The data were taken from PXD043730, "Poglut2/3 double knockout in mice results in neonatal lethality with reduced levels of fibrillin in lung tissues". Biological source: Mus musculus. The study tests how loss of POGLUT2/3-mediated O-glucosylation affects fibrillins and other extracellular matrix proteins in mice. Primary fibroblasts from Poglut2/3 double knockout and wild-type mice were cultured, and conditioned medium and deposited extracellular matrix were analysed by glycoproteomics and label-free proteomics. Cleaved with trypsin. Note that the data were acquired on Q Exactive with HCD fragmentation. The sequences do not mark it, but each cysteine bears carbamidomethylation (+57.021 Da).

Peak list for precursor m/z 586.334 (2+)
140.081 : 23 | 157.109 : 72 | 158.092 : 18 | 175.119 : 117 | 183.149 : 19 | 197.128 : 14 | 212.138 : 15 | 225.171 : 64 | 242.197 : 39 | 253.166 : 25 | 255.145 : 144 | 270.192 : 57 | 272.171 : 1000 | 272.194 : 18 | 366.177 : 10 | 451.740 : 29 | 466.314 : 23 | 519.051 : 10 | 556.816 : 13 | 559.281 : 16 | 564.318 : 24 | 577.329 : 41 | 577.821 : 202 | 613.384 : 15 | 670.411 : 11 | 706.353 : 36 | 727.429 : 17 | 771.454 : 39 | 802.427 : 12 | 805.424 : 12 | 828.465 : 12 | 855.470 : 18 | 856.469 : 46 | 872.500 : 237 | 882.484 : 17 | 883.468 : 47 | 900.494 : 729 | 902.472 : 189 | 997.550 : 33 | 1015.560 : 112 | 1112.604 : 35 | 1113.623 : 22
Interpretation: RLPVFGTEPR
Match probability: 99%
Molecular formula: C53H86N16O14
Bond coverage: 9 of 9
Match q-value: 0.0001
Species: Mus musculus
Order not fixed by the main ion series: none
Annotated peaks:
175.119 → y_1
272.171 → y_2
559.281 → y_5
706.353 → y_6
805.424 → y_7
902.472 → y_8
451.740 → y_8(2+)
1015.560 → y_9
270.192 → b_2
466.314 → b_4
613.384 → b_5
670.411 → b_6
771.454 → b_7
900.494 → b_8
997.550 → b_9
157.109 → y_1-H2O
158.092 → y_1-NH3
255.145 → y_2-NH3
253.166 → b_2-NH3
882.484 → b_8-H2O
883.468 → b_8-NH3
242.197 → a_2
872.500 → a_8
577.329 → p-H2O(2+)
577.821 → p-NH3(2+)
197.128 → int(PV)